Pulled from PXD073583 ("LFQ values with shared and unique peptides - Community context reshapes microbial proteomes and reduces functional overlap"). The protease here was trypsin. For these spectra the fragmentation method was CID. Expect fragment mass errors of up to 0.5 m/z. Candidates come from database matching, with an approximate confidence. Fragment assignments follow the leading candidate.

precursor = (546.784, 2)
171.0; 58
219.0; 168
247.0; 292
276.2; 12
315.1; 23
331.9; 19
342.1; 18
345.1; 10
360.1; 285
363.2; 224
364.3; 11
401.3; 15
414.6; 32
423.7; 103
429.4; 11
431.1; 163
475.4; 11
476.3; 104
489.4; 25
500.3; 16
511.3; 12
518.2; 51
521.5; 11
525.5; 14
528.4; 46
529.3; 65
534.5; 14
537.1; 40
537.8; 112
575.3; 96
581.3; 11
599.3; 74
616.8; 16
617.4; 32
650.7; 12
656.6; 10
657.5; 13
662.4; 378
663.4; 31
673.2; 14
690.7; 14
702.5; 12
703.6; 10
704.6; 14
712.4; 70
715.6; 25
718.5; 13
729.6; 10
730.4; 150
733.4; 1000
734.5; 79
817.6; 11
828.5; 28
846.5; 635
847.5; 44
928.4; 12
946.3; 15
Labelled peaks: 363.2 y3 +SEK, 476.3 y4 +L, 575.3 y5 +V, 662.4 y6 +S, 733.4 y7 +A, 846.5 y8 +I, 423.7 y8^2, 489.4 y9^2 +M, 247.0 b2 +DM, 360.1 b3 +I, 431.1 b4 +A, 518.2 b5 +S, 617.4 b6 +V, 730.4 b7 +L, 828.5 y8-H2O, 599.3 b6-H2O, 712.4 b7-H2O, 219.0 a2, 537.8 p-H2O^2, 364.3 y3+i, 663.4 y6+i, 734.5 y7+i, 847.5 y8+i
Peptide call: DMIASVLSEK
ID confidence: high
PTMs: none | Calculated mass: 1091.5533 Da | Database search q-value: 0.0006 | Protein: UDP-N-acetylmuramoyl-tripeptide--D-alanyl-D-alanine ligase (murF, A0A1M5Z744) | Residues: 123-132 | Organism: Butyrivibrio fibrisolvens | Observed mass: 1091.553 Da